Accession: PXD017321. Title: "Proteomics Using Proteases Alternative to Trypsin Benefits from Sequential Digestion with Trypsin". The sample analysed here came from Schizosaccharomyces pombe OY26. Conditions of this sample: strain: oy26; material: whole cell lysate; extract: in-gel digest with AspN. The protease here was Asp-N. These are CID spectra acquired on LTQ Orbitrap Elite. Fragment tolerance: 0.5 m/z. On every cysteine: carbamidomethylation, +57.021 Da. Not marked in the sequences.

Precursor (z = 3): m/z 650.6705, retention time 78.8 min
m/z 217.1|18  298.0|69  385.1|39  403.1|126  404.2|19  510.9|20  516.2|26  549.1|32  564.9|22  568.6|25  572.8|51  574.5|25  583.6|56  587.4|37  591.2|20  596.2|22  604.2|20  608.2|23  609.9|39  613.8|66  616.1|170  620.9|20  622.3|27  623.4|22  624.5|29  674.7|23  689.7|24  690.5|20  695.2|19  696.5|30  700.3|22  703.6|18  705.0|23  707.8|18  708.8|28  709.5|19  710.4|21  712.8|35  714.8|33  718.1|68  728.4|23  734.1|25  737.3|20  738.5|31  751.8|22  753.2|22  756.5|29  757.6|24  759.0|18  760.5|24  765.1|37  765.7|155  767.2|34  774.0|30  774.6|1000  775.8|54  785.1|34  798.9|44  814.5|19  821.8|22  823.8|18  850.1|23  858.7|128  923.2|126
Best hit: ASKSKAGTWTFPATLPAES, 0.90
Calculated mass: 1948.9894 Da | Matched intensity: 52% | Backbone bonds with an ion: 4 of 18 | Species: Schizosaccharomyces pombe | Order taken from the database: A1-T14, P16-A17
Labelled peaks:
y4+	403.1
y4+ M+1	404.2
y5+	516.2
b18+++	616.1
b15-H2O++	765.7
b15++	774.6
b17++	858.7
b18++	923.2